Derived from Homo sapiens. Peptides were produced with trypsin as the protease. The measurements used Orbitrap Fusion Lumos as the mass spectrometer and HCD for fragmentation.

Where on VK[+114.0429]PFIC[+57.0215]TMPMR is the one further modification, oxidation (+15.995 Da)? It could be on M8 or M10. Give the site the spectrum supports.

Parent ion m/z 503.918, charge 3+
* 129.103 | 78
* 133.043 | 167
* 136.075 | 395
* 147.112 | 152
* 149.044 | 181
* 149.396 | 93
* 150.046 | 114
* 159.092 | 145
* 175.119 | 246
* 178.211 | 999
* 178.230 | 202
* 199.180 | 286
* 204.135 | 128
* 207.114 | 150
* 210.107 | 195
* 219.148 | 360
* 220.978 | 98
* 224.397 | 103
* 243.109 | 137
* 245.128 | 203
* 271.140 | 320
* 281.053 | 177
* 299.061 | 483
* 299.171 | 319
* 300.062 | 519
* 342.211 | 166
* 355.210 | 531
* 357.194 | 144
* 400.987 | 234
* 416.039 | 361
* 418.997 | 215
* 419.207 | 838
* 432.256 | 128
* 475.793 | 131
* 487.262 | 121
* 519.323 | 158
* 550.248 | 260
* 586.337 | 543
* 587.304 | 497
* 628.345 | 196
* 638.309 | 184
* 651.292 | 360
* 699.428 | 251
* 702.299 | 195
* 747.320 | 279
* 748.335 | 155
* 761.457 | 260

The evidence from y3 2+ at 210.107 and y3 at 419.207 fits M10 and not M8. The peptide is VK[+114.0429]PFIC[+57.0215]TMPM[+15.9949]R, with the modification on M10.

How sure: confident
Interpreted peaks:
m/z 419.207: y3
m/z 586.337: b4
m/z 355.210: y3-CH4SO
m/z 651.292: y5
m/z 550.248: y4
m/z 699.428: b5
m/z 175.119: y1
m/z 210.107: y3 2+
m/z 133.043: immonium C(cam)
m/z 342.211: b2
m/z 487.262: int K[+114.0429]PF